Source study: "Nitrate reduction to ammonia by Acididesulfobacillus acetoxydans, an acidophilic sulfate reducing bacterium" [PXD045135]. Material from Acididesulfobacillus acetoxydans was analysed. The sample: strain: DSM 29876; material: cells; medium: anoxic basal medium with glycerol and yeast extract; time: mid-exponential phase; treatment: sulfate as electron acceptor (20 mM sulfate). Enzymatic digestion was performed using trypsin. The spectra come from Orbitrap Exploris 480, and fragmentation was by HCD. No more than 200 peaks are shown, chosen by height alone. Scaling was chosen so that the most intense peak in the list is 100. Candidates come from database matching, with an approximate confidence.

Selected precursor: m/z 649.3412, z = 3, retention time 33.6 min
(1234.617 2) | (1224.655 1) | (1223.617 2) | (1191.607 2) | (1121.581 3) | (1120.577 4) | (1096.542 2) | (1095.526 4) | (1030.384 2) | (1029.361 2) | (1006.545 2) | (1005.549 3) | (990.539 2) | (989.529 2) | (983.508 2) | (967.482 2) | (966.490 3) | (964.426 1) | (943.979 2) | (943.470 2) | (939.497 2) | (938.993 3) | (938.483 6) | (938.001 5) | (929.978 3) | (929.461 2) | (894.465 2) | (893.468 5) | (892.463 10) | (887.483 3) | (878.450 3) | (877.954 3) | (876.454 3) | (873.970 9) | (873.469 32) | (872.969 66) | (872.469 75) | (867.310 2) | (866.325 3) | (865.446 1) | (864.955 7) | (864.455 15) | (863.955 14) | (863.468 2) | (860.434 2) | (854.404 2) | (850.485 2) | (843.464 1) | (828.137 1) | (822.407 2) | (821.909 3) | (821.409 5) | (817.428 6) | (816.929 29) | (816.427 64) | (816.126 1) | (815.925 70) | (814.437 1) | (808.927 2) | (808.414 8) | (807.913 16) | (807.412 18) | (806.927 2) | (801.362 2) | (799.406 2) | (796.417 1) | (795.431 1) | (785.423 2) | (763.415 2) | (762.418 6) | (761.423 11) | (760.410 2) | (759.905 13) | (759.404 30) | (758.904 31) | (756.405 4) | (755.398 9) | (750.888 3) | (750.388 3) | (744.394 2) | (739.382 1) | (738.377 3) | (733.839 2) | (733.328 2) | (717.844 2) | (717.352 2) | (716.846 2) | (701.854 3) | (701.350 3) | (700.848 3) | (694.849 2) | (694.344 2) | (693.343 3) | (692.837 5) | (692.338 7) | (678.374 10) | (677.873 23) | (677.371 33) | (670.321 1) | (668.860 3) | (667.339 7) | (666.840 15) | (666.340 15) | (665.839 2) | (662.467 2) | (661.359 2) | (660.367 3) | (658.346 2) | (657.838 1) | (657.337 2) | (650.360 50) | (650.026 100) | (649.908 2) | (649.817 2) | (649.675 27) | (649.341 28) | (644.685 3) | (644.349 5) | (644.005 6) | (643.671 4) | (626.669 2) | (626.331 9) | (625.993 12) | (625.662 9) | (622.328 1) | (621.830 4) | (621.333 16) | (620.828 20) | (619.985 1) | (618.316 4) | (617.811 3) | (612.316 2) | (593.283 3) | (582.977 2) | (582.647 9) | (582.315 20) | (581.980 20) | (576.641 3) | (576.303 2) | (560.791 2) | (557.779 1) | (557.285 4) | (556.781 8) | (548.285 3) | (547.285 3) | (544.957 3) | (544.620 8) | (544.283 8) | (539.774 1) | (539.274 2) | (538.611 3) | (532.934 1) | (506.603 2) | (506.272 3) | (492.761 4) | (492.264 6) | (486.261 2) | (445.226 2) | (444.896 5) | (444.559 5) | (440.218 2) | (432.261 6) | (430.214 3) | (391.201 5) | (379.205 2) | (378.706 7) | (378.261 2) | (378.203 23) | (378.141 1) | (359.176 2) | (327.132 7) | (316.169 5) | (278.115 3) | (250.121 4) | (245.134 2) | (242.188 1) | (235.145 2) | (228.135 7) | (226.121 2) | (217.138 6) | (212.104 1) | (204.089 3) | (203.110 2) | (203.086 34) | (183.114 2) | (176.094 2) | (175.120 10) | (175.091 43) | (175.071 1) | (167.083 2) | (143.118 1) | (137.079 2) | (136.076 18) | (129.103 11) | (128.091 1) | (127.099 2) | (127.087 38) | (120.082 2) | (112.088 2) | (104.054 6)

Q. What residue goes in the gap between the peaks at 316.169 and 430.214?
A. The peaks are 114.045 apart, matching asparagine (N) with residue mass 114.043.

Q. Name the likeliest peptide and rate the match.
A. AMLNYLKELDFNRYR [99%]

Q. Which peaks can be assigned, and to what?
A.
175.12,y1
755.40,y5
378.20,y5++
983.51,y7
492.26,y7++
556.78,y8++
620.83,y9++
677.37,y10++
758.90,y11++
815.93,y12++
544.28,y12+++
872.47,y13++
581.98,y13+++
625.66,y14+++
203.09,b2
316.17,b3
430.21,b4
593.28,b5
1191.61,b10
738.38,y5-NH3
966.49,y7-NH3
1095.53,y8-NH3
1223.62,y9-NH3
612.32,y9-NH3++
668.86,y10-NH3++
750.39,y11-NH3++
806.93,y12-H2O++
807.41,y12-NH3++
863.47,y13-H2O++
863.96,y13-NH3++
175.09,a2
643.67,p-NH3+++
649.34,p+++
217.14,ML-CO internal
228.14,LN internal
242.19,LK internal
245.13,ML internal
250.12,NY-CO internal
278.12,NY internal
359.18,MLN internal
391.20,LNY internal
486.26,KELD internal
104.05,imm M
112.09,imm R-NH3
120.08,imm F
136.08,imm Y
137.08,imm Y iso1
176.09,a2 iso1
204.09,b2 iso1
378.71,y5++ iso1
379.21,y5++ iso2
492.76,y7++ iso1
544.62,y12+++ iso1
544.96,y12+++ iso2
557.29,y8++ iso1
582.32,y13+++ iso1
582.65,y13+++ iso2
582.98,y13+++ iso3
621.33,y9++ iso1
621.83,y9++ iso2
622.33,y9++ iso3
625.99,y14+++ iso1
626.33,y14+++ iso2
626.67,y14+++ iso3
644.01,p-NH3+++ iso1
649.68,p+++ iso1
677.87,y10++ iso1
678.37,y10++ iso2
739.38,y5-NH3 iso1
750.89,y11-NH3++ iso1
756.41,y5 iso1
759.40,y11++ iso1
759.91,y11++ iso2
760.41,y11++ iso3
807.91,y12-NH3++ iso1
808.41,y12-NH3++ iso2
816.43,y12++ iso1
816.93,y12++ iso2
817.43,y12++ iso3
864.46,y13-NH3++ iso1
864.96,y13-NH3++ iso2
872.97,y13++ iso1
873.47,y13++ iso2
873.97,y13++ iso3